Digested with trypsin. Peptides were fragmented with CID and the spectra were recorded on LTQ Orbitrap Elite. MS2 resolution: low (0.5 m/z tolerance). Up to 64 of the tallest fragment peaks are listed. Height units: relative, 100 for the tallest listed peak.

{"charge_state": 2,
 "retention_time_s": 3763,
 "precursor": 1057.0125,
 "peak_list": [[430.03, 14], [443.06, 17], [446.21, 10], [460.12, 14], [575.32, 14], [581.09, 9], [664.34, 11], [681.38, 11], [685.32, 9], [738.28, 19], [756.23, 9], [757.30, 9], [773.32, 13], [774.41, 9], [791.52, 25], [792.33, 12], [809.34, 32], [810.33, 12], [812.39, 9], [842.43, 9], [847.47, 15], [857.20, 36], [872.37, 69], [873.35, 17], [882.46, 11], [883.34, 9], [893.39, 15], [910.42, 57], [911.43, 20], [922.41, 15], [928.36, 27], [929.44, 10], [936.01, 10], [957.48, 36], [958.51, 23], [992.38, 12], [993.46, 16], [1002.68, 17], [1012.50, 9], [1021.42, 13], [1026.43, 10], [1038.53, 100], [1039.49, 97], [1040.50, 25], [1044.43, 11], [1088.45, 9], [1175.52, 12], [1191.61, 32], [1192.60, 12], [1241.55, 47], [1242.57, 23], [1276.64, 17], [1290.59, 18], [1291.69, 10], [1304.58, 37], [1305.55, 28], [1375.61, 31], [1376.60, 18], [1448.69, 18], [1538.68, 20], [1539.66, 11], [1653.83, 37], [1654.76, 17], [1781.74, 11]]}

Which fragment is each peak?
460.12 -> y4, 575.32 -> y5 +D, 738.28 -> y6 +Y, 809.34 -> y7 +A, 922.41 -> y8 +I, 1241.55 -> y11 +TAF, 857.20 -> y15²⁺, 757.30 -> b7, 872.37 -> b8 +D, 1044.43 -> b10 +TA, 1191.61 -> b11 +F, 1304.58 -> b12 +I, 1375.61 -> b13 +A, 1538.68 -> b14 +Y, 1653.83 -> b15 +D, 1781.74 -> b16 +Q, 1026.43 -> b10-H2O, 1276.64 -> a12, 810.33 -> y7 iso1, 873.35 -> b8 iso1, 1192.60 -> b11 iso1, 1242.57 -> y11 iso1, 1305.55 -> b12 iso1, 1376.60 -> b13 iso1, 1654.76 -> b15 iso1

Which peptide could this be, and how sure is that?
1. IATDREADTAFIAYDQGQK [99%]

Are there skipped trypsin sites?
No cut occurred after R5, so the count is 1.

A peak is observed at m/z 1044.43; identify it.
Ion: b10. m/z: 1044.43. Corresponds to the first 10 residues (IATDREADTA), charge 1+.

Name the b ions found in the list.
b7, b8, b10, b11, b12, b13, b14, b15 and b16.

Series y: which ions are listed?
y4, y5, y6, y7, y8, y11 and y15.